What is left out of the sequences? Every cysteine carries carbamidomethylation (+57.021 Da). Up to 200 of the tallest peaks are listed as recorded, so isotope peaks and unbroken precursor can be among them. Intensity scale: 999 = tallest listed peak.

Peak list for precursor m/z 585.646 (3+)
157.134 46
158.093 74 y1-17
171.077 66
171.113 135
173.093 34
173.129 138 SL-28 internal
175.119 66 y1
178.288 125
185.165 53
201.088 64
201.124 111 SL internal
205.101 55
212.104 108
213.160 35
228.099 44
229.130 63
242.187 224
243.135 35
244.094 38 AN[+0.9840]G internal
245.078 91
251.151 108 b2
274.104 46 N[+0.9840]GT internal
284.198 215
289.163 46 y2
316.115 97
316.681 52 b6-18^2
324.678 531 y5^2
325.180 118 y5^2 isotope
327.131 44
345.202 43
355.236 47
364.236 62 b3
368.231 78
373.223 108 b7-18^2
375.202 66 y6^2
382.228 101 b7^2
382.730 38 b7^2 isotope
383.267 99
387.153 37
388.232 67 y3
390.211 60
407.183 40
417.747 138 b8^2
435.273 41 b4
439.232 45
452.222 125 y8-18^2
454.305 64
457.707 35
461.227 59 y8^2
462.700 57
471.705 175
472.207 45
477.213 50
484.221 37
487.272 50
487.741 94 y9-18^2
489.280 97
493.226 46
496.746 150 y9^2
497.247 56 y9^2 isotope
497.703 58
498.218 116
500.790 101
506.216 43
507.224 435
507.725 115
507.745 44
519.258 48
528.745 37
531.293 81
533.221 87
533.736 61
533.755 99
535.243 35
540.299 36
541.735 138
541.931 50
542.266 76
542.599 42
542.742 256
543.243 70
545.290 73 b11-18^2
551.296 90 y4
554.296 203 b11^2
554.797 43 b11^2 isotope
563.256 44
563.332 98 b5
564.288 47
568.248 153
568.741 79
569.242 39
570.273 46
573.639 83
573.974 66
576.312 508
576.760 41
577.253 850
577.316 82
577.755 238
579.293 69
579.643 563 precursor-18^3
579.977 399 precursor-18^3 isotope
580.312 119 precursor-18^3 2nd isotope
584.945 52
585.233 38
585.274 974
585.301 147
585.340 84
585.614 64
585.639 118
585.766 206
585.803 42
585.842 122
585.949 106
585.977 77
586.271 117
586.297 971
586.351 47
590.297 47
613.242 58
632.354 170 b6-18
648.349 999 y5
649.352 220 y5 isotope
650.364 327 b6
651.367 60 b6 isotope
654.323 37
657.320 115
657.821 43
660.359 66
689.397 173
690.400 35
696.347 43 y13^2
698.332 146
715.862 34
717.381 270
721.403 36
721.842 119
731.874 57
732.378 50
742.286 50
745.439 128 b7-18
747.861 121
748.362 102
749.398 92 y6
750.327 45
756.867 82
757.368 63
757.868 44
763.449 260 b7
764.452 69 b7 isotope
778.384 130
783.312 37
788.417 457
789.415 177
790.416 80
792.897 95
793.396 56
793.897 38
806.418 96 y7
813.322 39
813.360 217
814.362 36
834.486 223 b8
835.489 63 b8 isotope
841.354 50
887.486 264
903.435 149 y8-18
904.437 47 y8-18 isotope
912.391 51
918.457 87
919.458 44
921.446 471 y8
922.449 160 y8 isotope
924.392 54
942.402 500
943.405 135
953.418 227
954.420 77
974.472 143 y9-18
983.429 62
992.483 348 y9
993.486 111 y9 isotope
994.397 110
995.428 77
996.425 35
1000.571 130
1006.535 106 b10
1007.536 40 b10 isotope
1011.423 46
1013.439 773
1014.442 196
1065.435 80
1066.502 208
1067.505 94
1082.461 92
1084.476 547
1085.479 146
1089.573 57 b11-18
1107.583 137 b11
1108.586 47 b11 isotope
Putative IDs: {"LHLAQSLAN[+0.9840]GTPYVNR": "near certain, 99%"}
Bond coverage: 14 of 15; Species: Escherichia coli; Residues the ladder does not order: L1-H2

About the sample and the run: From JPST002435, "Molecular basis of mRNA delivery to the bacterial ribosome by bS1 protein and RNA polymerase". Sample source (organism): Escherichia coli. Sample conditions: fraction: peptide SEC fraction 10. Cleaved with trypsin. The spectra come from Orbitrap Fusion Lumos, and fragmentation was by HCD.